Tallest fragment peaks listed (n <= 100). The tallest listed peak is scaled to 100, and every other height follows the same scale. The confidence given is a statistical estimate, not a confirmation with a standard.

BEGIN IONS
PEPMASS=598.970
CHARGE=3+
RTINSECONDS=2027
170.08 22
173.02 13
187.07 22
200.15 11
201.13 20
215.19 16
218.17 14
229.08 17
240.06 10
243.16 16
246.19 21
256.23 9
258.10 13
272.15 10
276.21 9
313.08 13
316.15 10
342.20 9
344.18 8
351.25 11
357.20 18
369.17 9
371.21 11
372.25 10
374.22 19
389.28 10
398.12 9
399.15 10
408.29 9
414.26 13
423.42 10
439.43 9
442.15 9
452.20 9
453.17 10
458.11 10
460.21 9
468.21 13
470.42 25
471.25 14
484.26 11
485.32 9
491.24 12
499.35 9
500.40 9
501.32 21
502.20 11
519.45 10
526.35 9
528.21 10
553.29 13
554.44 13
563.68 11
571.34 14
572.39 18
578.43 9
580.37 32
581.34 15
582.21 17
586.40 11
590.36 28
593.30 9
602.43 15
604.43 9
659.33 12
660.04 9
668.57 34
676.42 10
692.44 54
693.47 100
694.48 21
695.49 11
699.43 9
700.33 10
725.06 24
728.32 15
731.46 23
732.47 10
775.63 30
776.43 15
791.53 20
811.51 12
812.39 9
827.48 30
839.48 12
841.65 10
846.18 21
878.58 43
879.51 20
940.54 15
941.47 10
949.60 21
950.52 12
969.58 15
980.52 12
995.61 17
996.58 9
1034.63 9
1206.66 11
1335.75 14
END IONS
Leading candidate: NMTIEEQAFEIDKVK (99%)
Calculated monoisotopic mass: 1793.8870 Da
Share of listed intensity explained: 23%
Bonds covered: 8 of 14
Measured neutral mass: 1793.888 Da
Peaks accounted for:
218.17	a2
229.08	b2-NH3 or y2-NH3
246.19	y2 or b2
374.22	y3
460.21	b4
593.30	precursor-H2O 3+
602.43	y5
668.57	y11 2+
700.33	b6-H2O
725.06	y12 2+
731.46	y6
732.47	y6 isotope
775.63	y13 2+ or b13 2+
878.58	y7
879.51	y7 isotope
949.60	y8
950.52	y8 isotope
1206.66	y10
1335.75	y11

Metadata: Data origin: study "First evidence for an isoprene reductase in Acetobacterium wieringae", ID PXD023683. The sample: organism: enrichment culture (Acetobacterium wieringae and Comamonas sp.); material: cells; medium: H2/bicarbonate minimal medium; treatment: no isoprene; time: 10 days. Proteins were digested with trypsin. MS instrument: Orbitrap Fusion Lumos | fragmentation: HCD. Fragment m/z values are accurate only to about 0.5.